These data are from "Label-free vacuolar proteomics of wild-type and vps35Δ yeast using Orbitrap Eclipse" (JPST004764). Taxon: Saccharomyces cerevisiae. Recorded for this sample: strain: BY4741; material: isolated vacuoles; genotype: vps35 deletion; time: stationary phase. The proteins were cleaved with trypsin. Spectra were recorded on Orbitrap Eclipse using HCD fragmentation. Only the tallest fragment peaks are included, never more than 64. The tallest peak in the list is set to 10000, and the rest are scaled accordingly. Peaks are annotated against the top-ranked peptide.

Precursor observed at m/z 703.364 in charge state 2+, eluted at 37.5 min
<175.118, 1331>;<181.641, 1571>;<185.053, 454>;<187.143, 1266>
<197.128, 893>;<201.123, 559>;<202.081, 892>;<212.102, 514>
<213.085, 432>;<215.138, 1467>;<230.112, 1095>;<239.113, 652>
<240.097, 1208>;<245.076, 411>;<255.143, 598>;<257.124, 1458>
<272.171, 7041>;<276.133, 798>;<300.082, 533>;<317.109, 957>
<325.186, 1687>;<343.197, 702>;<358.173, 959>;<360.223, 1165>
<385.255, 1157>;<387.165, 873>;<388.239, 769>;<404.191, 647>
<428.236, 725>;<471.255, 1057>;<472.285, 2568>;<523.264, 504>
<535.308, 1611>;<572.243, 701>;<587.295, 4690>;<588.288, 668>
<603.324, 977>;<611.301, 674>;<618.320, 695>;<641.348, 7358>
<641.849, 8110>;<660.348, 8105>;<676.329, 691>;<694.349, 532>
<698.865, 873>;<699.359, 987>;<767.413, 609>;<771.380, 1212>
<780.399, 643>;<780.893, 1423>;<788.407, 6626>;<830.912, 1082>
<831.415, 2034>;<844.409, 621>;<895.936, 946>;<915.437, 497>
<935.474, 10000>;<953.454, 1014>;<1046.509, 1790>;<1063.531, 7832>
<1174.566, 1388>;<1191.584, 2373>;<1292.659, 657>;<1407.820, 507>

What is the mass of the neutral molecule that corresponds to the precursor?
1404.713 Da; that is (m/z − 1.00728) times 2.

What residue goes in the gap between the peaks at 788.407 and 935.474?
Gap of 147.067 observed, consistent with residue mass 147.068 for phenylalanine (F).

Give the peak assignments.
m/z 175.118: y1
m/z 187.143: a2
m/z 197.128: b2-H2O
m/z 201.123: int(SI)
m/z 212.102: int(TQ-H2O)
m/z 215.138: b2
m/z 230.112: int(TQ)
m/z 255.143: y2-NH3
m/z 257.124: int(QQ)
m/z 272.171: y2
m/z 276.133: int(QF)
m/z 325.186: b3-H2O
m/z 343.197: b3
m/z 358.173: int(TQQ)
m/z 385.255: y3
m/z 404.191: int(QQF)
m/z 471.255: b4
m/z 472.285: y4
m/z 523.264: y9-H2O²⁺
m/z 587.295: y10-H2O²⁺
m/z 603.324: y5
m/z 618.320: b5
m/z 660.348: y6
m/z 694.349: precursor-H2O²⁺
m/z 771.380: y7-NH3
m/z 788.407: y7
m/z 935.474: y8
m/z 1046.509: y9-NH3
m/z 1063.531: y9
m/z 1174.566: y10-NH3
m/z 1191.584: y10

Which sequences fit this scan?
{"LTQQFQGMSIPR": "firm, 99%"}

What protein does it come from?
GPI transamidase component GPI17 (GPI17, Q04080), residues 397 to 408.